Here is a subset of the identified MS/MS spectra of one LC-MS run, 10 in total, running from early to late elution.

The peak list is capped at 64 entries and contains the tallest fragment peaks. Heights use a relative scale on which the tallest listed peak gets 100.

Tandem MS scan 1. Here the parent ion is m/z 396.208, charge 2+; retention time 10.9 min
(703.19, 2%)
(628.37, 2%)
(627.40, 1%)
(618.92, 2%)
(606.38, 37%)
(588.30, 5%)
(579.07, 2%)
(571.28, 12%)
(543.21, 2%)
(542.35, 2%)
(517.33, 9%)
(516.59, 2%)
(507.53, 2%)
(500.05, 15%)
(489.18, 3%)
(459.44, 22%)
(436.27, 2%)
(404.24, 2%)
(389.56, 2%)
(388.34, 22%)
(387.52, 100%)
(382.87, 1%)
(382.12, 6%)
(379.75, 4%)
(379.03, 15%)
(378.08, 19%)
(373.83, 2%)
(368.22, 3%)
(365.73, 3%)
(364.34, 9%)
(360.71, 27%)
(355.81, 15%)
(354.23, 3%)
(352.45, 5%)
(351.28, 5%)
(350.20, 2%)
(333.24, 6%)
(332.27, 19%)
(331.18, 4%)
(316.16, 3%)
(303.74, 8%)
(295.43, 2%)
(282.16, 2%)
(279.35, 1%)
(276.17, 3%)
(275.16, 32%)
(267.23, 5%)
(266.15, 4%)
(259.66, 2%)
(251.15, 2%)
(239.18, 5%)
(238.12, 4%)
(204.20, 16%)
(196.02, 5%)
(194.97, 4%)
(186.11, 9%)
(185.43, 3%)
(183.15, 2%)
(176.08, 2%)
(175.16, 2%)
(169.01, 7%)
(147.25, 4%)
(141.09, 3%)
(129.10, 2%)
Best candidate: ANM(ox)ALAGK, probability 0.99
Modified residues: oxidation on M3
From protein: Putative aldouronate transport system substrate-binding protein (SAMN02745229_03502, A0A1M6DBY3)
Fragment ions: y1 147.25 | b2 186.11 | y2 204.20 | y3 275.16 | y6^2+ 303.74 | b3-NH3 316.16 | y7^2+ 360.71 | precursor-H2O^2+ 387.52 | y4 388.34 | b4 404.24 | y5 459.44 | b5 517.33 | b6-NH3 571.28 | b6 588.30 | y6 606.38

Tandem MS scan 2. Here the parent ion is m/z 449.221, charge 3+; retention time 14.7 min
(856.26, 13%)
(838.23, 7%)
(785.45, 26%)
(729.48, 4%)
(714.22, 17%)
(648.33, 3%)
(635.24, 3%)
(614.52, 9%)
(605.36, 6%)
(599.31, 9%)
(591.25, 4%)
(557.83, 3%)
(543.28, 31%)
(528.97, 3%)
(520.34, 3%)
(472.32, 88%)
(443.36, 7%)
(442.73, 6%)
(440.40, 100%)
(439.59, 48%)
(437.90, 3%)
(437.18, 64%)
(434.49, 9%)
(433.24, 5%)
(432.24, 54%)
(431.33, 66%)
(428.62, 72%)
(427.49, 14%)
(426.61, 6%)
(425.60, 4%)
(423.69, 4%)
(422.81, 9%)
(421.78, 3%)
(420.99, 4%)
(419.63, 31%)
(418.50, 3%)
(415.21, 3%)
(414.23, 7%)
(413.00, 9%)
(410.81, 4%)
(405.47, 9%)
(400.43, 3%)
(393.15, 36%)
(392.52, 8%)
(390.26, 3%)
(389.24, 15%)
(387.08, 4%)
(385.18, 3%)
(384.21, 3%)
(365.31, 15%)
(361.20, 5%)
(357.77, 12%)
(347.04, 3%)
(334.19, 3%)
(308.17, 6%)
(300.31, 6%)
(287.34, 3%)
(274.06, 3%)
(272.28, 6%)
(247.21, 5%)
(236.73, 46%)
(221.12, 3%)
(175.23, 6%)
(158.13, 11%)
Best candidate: EEKTEDAAPVEK, probability 0.90
Modified residues: none
From protein: Multiple sugar transport system substrate-binding protein (SAMN02745229_01938, A0A1M5Z3V3)
Fragment ions: y4^2+ 236.73 | y7^2+ 365.31 | b3 387.08 | b8^2+ 437.90 | y4 472.32 | y5 543.28 | b5-H2O 599.31 | y6 614.52 | y7 729.48 | b7-H2O 785.45

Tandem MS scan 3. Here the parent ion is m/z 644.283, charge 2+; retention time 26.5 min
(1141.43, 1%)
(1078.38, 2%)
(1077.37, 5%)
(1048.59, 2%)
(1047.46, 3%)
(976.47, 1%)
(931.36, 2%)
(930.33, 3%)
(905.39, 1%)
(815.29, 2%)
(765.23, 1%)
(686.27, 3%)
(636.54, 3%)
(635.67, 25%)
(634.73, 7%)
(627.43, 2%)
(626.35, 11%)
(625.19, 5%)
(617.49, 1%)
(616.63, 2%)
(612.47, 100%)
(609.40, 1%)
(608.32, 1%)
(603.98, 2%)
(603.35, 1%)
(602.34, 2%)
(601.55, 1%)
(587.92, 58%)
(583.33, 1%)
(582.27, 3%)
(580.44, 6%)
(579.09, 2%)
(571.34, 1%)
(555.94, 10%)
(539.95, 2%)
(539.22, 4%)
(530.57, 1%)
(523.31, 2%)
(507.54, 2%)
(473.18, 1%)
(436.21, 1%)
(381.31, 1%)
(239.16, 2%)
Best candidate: IPM(ox)DEYSAAM(ox)K, probability 0.99
Modified residues: oxidation on M3 and oxidation on M10
From protein: Xaa-Pro aminopeptidase (SAMN02745229_03737, A0A1M6EIM7)
Fragment ions: y4 436.21 | y5 523.31 | y9^2+ 539.22 | y10^2+ 587.92 | y6 686.27 | b6 765.23 | y8 930.33 | y8 isotope 931.36 | y9 1077.37 | y9 isotope 1078.38 | b10 1141.43

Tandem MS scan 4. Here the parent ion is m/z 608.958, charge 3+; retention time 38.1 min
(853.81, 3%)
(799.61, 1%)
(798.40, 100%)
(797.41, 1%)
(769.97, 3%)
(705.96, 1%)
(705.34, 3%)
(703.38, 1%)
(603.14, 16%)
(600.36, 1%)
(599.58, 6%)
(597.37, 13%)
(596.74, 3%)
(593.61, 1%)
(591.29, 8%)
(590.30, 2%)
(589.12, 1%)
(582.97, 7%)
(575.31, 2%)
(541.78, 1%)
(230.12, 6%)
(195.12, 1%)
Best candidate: TQGETDYLNNEIGKDK, probability 0.90
Modified residues: none
From protein: Xylulose kinase (xylB, A0A1M5ZXK1)
Fragment ions: b2 230.12 | y15^3+ 575.31 | y10^2+ 597.37 | precursor-H2O^3+ 603.14 | y12^2+ 705.34 | y13^2+ 769.97 | y14^2+ 798.40

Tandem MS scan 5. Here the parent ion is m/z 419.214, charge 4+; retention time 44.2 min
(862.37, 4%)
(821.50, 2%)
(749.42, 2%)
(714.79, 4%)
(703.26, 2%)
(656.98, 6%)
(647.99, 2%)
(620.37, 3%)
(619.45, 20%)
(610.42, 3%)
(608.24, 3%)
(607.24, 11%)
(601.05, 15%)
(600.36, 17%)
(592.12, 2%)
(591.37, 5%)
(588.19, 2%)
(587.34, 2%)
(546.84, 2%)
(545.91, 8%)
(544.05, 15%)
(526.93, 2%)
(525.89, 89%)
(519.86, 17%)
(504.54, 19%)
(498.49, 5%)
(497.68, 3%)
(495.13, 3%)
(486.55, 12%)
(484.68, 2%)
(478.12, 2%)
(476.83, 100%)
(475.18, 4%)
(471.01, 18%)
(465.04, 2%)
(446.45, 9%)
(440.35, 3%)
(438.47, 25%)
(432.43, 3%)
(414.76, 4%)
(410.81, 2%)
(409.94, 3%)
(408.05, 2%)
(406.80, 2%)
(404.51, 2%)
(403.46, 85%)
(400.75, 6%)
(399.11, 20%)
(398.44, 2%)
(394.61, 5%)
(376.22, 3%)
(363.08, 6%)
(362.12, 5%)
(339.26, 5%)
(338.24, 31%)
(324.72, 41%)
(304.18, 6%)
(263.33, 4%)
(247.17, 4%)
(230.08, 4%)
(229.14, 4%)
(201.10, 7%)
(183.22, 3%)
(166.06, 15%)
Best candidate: VM(ox)DILDHVKPGDYR, probability 0.99
Modified residues: oxidation on M2
From protein: Leucyl aminopeptidase (Aminopeptidase T) (SAMN02745229_00281, A0A1M5QEV9)
Fragment ions: b2-H2O 229.14 | b2 247.17 | y8^3+ 324.72 | y2 338.24 | b3 362.12 | y11^3+ 438.47 | b12^3+ 446.45 | b4 475.18 | y12^3+ 476.83 | y8^2+ 486.55 | y13^3+ 525.89 | y9^2+ 544.05 | b5 588.19 | y10^2+ 600.36 | y5 607.24 | y5 isotope 608.24 | y11^2+ 656.98 | b6 703.26

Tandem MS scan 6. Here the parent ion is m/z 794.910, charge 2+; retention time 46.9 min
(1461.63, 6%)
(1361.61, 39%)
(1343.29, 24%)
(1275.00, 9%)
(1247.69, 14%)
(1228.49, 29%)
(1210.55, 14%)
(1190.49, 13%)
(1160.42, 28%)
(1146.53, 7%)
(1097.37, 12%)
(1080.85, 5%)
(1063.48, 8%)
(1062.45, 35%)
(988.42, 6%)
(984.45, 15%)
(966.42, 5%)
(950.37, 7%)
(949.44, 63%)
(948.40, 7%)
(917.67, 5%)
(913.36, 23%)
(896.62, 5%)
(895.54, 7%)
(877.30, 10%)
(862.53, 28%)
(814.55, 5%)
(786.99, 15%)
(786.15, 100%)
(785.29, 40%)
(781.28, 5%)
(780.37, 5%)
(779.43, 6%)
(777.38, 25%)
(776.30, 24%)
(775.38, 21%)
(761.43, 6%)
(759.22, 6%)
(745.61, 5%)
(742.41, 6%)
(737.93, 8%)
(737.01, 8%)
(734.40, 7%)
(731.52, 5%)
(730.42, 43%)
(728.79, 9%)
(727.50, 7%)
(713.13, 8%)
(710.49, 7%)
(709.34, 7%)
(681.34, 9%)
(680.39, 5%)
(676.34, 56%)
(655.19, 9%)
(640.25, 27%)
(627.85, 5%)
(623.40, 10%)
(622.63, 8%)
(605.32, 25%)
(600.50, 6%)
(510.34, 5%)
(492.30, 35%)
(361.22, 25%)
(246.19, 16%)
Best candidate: VQNGQISSVALMDAR, probability 0.99
Modified residues: none
From protein: Aconitate hydratase (SAMN02745229_03088, A0A1M6B4F6)
Fragment ions: y2 246.19 | y3 361.22 | y4 492.30 | b5-NH3 510.34 | y5 605.32 | b6-NH3 623.40 | b6 640.25 | y6 676.34 | y13^2+ 681.34 | b7-H2O 709.34 | b7-NH3 710.49 | b7 727.50 | y14^2+ 745.61 | y7 775.38 | precursor-H2O^2+ 786.15 | b8 814.55 | y8 862.53 | b9-H2O 895.54 | b9-H2O isotope 896.62 | b9 913.36 | y9 949.44 | y9 isotope 950.37 | b10-H2O 966.42 | b10 984.45 | y10 1062.45 | y10 isotope 1063.48 | b11 1097.37 | y11 1190.49 | b12-H2O 1210.55 | b12 1228.49 | y12 1247.69 | y13 1361.61

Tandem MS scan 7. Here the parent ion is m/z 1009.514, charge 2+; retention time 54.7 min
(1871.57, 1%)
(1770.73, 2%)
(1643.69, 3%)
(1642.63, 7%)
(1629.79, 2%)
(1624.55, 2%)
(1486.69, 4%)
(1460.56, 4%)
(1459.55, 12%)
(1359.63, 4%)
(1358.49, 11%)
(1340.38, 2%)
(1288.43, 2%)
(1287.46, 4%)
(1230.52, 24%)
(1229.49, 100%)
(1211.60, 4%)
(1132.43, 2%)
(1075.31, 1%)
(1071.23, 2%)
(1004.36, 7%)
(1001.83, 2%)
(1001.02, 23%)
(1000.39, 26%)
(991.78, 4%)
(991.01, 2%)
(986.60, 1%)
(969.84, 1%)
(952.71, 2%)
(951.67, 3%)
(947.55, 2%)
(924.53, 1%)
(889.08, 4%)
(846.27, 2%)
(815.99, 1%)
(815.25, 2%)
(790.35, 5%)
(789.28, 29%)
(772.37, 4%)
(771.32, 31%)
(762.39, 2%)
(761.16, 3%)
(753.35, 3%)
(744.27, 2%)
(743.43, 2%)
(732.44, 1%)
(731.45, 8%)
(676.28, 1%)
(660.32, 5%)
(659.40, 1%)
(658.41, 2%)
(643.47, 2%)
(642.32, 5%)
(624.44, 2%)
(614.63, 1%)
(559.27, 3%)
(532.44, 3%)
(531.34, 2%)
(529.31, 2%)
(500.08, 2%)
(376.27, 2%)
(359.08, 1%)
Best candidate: LGAFGLTEPGAGTDAQGVQTK, probability 0.99
Modified residues: none
Fragment ions: b6 559.27 | y7 731.45 | y7 isotope 732.44 | a8 761.16 | b8-H2O 771.32 | b8-H2O isotope 772.37 | b8 789.28 | b8 isotope 790.35 | y8 846.27 | y18^2+ 889.08 | precursor-H2O^2+ 1000.39 | y10 1004.36 | y12 1132.43 | y13-H2O 1211.60 | y13 1229.49 | y13 isotope 1230.52 | b14 1287.46 | b14 isotope 1288.43 | y14 or b15 1358.49 | y15 1459.55 | y15 isotope 1460.56 | b16 1486.69 | b18-H2O 1624.55 | b18 1642.63 | b18 isotope 1643.69 | b19 1770.73

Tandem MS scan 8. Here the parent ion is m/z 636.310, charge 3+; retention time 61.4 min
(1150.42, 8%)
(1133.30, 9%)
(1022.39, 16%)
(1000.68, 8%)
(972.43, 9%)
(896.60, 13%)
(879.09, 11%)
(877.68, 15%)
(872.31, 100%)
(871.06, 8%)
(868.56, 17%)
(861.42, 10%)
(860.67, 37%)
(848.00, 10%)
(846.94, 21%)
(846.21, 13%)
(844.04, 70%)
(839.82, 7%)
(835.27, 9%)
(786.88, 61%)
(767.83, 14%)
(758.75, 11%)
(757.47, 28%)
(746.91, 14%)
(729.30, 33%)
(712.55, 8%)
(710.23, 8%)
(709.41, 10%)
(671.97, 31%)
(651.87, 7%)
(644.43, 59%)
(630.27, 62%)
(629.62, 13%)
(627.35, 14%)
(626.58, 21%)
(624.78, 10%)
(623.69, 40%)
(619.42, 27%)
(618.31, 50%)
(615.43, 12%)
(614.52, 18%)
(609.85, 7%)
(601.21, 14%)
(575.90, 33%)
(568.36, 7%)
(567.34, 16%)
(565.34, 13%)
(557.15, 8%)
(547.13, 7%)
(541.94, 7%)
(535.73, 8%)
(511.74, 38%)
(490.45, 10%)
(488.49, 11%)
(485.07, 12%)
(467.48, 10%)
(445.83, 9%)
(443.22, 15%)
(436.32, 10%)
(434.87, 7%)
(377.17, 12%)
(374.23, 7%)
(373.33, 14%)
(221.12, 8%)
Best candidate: YGNDDDRADQIGVDLLK, probability 0.99
Modified residues: none
From protein: Formate acetyltransferase (SAMN02745229_02783, A0A1M5ZWD1)
Fragment ions: b2 221.12 | y3 373.33 | y8^2+ 443.22 | y4 488.49 | b9^2+ 511.74 | b5-H2O 547.13 | b5 565.34 | b10^2+ 575.90 | y11^2+ 614.52 | precursor-H2O^3+ 630.27 | y6 644.43 | b12-H2O^2+ 651.87 | y12^2+ 671.97 | y13^2+ 729.30 | y7 757.47 | b14^2+ 767.83 | y14^2+ 786.88 | y15^2+ 844.04 | y16^2+ 872.31 | y9 1000.68 | b9 1022.39 | b10 1150.42

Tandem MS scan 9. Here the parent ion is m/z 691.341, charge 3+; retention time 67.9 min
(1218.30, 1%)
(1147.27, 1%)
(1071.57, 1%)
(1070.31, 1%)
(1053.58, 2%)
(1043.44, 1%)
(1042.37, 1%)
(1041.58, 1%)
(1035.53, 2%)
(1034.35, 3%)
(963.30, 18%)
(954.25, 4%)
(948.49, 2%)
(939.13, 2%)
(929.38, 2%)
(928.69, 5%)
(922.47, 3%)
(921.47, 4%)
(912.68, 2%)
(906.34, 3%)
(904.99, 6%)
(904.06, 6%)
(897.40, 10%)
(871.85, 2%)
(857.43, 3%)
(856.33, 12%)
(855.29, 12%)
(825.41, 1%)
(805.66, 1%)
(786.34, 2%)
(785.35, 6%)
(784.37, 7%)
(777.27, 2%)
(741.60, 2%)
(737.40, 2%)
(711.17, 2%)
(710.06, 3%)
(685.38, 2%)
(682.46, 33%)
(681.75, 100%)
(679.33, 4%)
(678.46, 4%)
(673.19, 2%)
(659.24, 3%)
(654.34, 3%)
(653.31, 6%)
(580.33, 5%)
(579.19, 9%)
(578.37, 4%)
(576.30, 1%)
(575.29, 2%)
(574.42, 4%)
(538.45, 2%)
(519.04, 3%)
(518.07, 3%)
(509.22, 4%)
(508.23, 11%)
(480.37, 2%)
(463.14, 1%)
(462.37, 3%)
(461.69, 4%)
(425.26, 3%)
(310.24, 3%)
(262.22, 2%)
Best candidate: FIDSLSEEELTAM(ox)AGTLTK, probability 0.90
Modified residues: oxidation on M13
From protein: Leucyl aminopeptidase (Aminopeptidase T) (SAMN02745229_00281, A0A1M5QEV9)
Fragment ions: y4 462.37 | b16^2+ 856.33 | y17-H2O^2+ 897.40 | b17-H2O^2+ 904.06 | y17^2+ 906.34 | b8 921.47 | y18^2+ or b18^2+ 963.30

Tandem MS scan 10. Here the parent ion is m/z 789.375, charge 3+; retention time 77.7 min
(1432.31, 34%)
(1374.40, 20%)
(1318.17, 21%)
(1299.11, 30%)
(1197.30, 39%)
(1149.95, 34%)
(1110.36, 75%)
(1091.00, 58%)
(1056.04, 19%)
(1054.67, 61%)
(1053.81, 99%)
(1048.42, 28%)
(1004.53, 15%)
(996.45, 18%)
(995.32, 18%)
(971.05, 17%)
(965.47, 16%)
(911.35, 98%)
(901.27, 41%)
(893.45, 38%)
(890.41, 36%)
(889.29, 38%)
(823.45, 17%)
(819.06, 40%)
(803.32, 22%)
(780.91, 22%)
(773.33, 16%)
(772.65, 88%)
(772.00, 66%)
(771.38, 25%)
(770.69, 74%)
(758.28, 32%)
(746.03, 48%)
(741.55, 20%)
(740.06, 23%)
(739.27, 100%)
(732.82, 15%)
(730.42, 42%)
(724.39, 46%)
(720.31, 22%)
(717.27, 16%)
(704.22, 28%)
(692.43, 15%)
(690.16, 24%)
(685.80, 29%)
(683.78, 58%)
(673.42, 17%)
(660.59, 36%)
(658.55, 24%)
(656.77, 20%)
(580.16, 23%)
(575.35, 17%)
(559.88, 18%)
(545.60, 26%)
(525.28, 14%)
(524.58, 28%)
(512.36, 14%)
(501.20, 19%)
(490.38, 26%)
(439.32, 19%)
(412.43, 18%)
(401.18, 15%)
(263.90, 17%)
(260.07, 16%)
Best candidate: DGDLEDLMGGDVTFDQIDAVLK, probability 0.90
Modified residues: none
From protein: Uncharacterized protein (SAMN02745229_04003, A0A1M6G0C2)
Fragment ions: y2 or a3 260.07 | b4 401.18 | b11^2+ 559.88 | y10^2+ 575.35 | y6 658.55 | y12-H2O^2+ 673.42 | b14-H2O^2+ 724.39 | y14^2+ 739.27 | b7 758.28 | b8 889.29 | y8 901.27 | b17^2+ 911.35 | b19^2+ 1004.53 | y9 1048.42 | b20^2+ 1053.81 | b21^2+ 1110.36

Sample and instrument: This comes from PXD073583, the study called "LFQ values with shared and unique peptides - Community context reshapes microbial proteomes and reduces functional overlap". Synthetic consortia of gut-derived bacteria were grown as single cultures, pairwise cultures and four-member communities in YCFA medium with wheat straw fiber or fructose as the carbon source. Proteomes of cell pellets and supernatants were profiled to test how community partners, versus carbon source, shape each species' protein abundance and functional overlap. Cell pellets sonicated, proteins separated by SDS-PAGE with in-gel digestion, or S-Trap plus basic pH reversed-phase fractionation for pairwise pellets; supernatants enriched with StrataClean beads then gel. C18 nanoLC, CID data-dependent MS/MS on LTQ Orbitrap, Velos Pro or Elite. Conditions of this sample: medium: YCFA medium. The protease used was trypsin. Peptides were fragmented with CID. Fragments were measured at unit resolution, so match them within 0.5 m/z.